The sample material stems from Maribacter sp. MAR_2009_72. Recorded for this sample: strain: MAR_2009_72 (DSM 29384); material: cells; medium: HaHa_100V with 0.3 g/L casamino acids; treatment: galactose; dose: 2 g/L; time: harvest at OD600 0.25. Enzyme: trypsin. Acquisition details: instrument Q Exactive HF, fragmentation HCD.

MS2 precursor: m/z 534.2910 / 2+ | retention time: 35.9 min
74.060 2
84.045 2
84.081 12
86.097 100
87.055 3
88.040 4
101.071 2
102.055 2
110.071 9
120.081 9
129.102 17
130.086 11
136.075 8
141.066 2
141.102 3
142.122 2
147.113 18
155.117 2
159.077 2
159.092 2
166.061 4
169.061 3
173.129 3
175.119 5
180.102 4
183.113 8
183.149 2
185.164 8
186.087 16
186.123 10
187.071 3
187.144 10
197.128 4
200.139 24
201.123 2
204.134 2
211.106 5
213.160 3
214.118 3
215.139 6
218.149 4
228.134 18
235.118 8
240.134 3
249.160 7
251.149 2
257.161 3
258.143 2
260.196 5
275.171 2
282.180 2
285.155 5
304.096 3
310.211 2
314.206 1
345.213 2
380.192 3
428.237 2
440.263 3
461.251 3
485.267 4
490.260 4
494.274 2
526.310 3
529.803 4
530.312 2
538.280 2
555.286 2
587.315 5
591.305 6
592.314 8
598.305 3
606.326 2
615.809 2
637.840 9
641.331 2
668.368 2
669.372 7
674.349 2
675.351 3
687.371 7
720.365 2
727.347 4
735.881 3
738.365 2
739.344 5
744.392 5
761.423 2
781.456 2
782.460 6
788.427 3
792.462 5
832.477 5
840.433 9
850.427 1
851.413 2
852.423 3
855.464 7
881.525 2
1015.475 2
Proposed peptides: {"NILEHWQK": "probable, 90%"}
PTMs: none; Formula: C49H74N14O13; Monoisotopic mass: 1066.5560 Da; Precursor error: +10.7 ppm; Matched intensity: 45%; Backbone bonds with an ion: 6 of 7; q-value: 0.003; Neutral mass: 1066.567 Da; Order taken from the database: N1-I2
Peak identities:
m/z 86.097: Imm-L/I
m/z 200.139: a2
m/z 147.113: y1
m/z 228.134: b2
m/z 129.102: y1-H2O
m/z 84.081: Imm-K-NH3
m/z 130.086: y1-NH3
m/z 840.433: y6
m/z 110.071: Imm-H
m/z 211.106: b2-NH3
m/z 727.347: y5
m/z 257.161: y2-H2O
m/z 461.251: y3
m/z 87.055: a1
m/z 598.305: y4
m/z 380.192: int(LEH)
m/z 258.143: y2-NH3
m/z 84.045: Imm-E-H2O
m/z 275.171: y2
m/z 159.092: Imm-W
m/z 102.055: Imm-E
m/z 101.071: Imm-Q
Likely interfering peptide: VITLDHITR (2+), giving y1 175.119, b2 213.160, b3 314.206, y4 526.310, y5 641.331, b7 792.462, y7 855.464